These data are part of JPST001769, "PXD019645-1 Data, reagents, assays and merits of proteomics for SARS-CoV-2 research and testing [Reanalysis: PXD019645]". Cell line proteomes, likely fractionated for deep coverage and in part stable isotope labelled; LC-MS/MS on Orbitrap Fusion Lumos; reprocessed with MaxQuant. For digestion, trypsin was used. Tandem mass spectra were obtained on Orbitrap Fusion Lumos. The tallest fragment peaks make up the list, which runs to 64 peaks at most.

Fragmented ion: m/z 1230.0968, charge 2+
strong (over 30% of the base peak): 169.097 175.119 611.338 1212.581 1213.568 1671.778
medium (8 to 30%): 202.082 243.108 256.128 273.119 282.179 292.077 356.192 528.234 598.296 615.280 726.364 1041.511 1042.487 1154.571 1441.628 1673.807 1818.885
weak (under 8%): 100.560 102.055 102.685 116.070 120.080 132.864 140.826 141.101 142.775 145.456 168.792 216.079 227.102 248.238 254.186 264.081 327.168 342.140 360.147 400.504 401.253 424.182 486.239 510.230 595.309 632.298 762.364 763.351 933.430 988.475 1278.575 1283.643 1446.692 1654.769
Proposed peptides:
* SNASPAIFPEYQLWEDHWIR 99%
Modified residues: none
Calculated mass: 2458.1706 Da
Intensity explained: 40%
Bond coverage: 9 of 19
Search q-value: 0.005
Residues whose order the peaks leave open: S1-N2, P5-A6, I7-F8, P9-Q12, L13-E15, H17-I19
Annotation: y1 = 175.119, y4 = 611.338, y5 = 726.364, y8 = 1154.571, y12 = 1671.778, b2 = 202.082, b3 = 273.119, b4 = 360.147, b6 = 528.234, y12-17 = 1654.769, y16-18(2+) = 1041.511, b4-18 = 342.140, b6-18 = 510.230, int ASP = 256.128, int PAI = 282.179, immonium E = 102.055, immonium F = 120.080